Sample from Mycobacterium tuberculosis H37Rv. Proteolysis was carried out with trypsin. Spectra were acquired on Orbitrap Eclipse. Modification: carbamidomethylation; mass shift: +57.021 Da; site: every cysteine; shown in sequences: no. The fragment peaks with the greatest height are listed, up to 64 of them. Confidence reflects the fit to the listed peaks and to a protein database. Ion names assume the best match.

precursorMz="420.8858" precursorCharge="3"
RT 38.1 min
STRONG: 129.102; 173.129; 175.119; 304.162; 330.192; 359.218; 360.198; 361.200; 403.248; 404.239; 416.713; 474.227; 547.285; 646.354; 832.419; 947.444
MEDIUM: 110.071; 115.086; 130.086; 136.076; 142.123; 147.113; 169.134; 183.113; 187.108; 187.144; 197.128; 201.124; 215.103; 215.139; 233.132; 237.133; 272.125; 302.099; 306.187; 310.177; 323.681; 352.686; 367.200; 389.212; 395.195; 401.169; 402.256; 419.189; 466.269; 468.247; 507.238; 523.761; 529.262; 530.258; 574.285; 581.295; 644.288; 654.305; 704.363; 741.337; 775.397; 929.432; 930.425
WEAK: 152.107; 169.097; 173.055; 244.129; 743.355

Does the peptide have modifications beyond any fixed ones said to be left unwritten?
No, none to report.

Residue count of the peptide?
The peptide is 11 residues long.

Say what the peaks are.
175.119: y1 +R | 304.162: y2 +E | 419.189: y3 +D | 547.285: y4 +K | 646.354: y5 +V | 323.681: y5^2 | 775.397: y6 +E | 832.419: y7 +G | 416.713: y7^2 | 947.444: y8 +D | 474.227: y8^2 | 523.761: y9^2 +V | 574.285: y10^2 +T | 215.139: b2 +IT | 530.258: y4-17 | 929.432: y8-18 | 930.425: y8-17 | 197.128: b2-18 | 468.247: b5-18 | 187.144: a2 | 173.055: internal DG | 173.129: internal TV-28 | 183.113: internal TV-18 | 187.108: internal VD-28 | 201.124: internal TV | 215.103: internal VD | 244.129: internal KD | 272.125: internal VDG | 302.099: internal DGE | 401.169: internal VDGE

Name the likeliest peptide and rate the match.
ITVDGEVKDER
Match confidence: secure
Also possible: none found

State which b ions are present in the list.
b2.

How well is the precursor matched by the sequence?
Taking 420.8859 as the calculated m/z, the error equals -0.1 ppm.

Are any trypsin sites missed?
1, on the C-terminal side of K8.